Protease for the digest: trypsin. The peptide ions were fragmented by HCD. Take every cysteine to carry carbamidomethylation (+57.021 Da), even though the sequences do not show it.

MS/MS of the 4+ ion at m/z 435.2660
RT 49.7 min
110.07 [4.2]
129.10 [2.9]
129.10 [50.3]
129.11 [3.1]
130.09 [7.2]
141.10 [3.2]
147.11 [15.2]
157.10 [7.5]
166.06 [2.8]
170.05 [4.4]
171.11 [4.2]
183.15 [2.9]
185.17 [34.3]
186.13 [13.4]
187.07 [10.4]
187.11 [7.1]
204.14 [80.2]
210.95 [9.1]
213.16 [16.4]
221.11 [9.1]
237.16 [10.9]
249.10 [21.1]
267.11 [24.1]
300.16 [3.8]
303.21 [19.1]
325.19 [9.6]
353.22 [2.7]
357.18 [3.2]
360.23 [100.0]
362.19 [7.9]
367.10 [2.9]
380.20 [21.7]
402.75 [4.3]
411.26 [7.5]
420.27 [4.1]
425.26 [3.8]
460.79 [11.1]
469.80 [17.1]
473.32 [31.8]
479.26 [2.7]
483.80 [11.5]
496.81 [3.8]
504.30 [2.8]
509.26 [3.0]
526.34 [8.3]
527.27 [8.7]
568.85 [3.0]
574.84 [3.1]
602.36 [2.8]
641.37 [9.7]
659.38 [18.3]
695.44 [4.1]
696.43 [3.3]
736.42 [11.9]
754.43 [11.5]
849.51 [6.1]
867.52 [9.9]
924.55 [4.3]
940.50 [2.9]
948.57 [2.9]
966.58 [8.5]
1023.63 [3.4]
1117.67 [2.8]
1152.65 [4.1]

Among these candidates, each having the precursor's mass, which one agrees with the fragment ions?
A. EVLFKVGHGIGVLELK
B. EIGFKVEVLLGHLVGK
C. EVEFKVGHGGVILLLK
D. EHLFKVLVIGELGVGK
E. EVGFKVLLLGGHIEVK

D fits best.

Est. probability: 99%
Explained peaks: immonium H = 110.07 | y1-18 = 129.10 | y1-17 = 130.09 | y1 = 147.11 | GV internal = 157.10 | IG internal = 171.11 | VL-28 internal = 185.17 | y2-18 = 186.13 | GE internal = 187.07 | y2-17 = 187.11 | y2 = 204.14 | VL internal = 213.16 | y5^2 = 237.16 | b2-18 = 249.10 | b2 = 267.11 | IGE internal = 300.16 | y3 = 303.21 | GELG internal = 357.18 | y4 = 360.23 | b3-18 = 362.19 | b3 = 380.20 | b7-18^2 = 425.26 | y5 = 473.32 | b8^2 = 483.80 | b4-18 = 509.26 | b4 = 527.27 | b10^2 = 568.85 | y6 = 602.36 | y7-18 = 641.37 | y7 = 659.38 | b6-18 = 736.42 | b6 = 754.43 | b7-18 = 849.51 | b7 = 867.52 | b8-18 = 948.57 | b8 = 966.58